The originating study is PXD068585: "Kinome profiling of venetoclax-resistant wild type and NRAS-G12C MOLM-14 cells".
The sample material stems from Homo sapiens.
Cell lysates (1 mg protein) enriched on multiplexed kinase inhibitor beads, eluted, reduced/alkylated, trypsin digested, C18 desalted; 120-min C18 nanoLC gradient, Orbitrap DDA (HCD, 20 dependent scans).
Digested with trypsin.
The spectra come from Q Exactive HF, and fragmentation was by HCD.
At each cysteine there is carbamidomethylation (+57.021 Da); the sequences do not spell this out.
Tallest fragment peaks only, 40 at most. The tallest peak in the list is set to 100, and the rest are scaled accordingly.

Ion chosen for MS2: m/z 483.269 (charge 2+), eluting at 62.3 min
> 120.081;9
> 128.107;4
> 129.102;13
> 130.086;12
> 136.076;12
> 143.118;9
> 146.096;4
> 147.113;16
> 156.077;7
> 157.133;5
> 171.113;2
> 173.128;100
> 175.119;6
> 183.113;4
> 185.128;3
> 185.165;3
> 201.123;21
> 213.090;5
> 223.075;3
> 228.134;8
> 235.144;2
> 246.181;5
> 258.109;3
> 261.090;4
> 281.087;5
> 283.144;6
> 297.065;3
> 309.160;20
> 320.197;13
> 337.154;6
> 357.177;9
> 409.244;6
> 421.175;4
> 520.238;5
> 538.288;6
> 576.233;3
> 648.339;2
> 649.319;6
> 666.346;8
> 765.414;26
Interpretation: SIVQEYVK
Certainty: confident, 99%
Lower-ranked matches: nothing close
Formula: C44H72N10O14
Calculated mass: 964.5229 Da
Explained intensity: 69%
Backbone bonds with an ion: 6 of 7
Stretches of unproven order: S1-I2
Fragment assignments:
147.11 → y1
246.18 → y2
409.24 → y3
538.29 → y4
666.35 → y5
765.41 → y6
201.12 → b2
129.10 → y1-H2O
130.09 → y1-NH3
648.34 → y5-H2O
649.32 → y5-NH3
183.11 → b2-H2O
173.13 → a2
228.13 → int(VQ)
258.11 → int(QE)
357.18 → int(VQE)
421.18 → int(QEY)
520.24 → int(VQEY)
136.08 → Imm-Y